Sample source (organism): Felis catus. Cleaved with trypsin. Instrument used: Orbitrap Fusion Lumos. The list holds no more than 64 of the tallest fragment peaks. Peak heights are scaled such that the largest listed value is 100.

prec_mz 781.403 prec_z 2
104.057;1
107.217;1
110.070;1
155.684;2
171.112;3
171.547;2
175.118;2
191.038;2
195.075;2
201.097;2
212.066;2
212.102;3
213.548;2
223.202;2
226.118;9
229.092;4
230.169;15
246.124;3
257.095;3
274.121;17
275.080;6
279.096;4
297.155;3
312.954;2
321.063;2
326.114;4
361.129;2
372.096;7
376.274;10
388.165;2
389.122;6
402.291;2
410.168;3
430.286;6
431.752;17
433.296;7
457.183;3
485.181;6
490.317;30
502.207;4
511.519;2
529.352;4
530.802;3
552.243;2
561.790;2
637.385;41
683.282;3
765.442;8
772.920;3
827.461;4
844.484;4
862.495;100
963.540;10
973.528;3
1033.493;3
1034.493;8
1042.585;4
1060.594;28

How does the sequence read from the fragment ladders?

Neutral precursor mass: 1560.791 Da, from m/z 781.403 at charge 2+.

Reading from the C-terminal end, the y series starts at water plus a proton (19.018):
y1 376.274: +357.256 = K(+229.16)
y2 433.296: +57.022 = G
y3 490.317: +57.021 = G
y4 637.385: +147.068 = F
y5 765.442: +128.057 = Q
y6 862.495: +97.053 = P
y7 963.540: +101.045 = T
y8 1060.594: +97.054 = P
Last y -> MH+ (whole peptide): 501.20 = an open gap

b series, read from the N-terminus, beginning at a proton (1.007):
b2 274.121: +273.114 = a gap that fits C(+57.02) + L/I, or S + W (order open)
b3 388.165: +114.044 = N
b4 502.207: +114.042 = N

That gives [gap 273.114]NNPTPQFGGK(tmt); these steps do not settle the rest.

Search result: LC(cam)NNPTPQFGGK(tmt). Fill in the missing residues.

- LC(cam): calculated 273.115, observed 273.114
Its calculated mass is 1560.792 Da, and the precursor gives 1560.791.

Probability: 99%
Fragment ions:
201.097  int. NN-CO
212.102  int. NP
226.118  int. PQ
229.092  int. NN
230.169  intact tag
246.124  a2
274.121  b2
275.080  int. C(cam)N
376.274  y1
388.165  b3
389.122  int. C(cam)NN
431.752  y6++
433.296  y2
485.181  b4-NH3
490.317  y3
502.207  b4
530.802  y8++
637.385  y4
683.282  b6-NH3
765.442  y5
862.495  y6
963.540  y7
1042.585  y8-H2O
1060.594  y8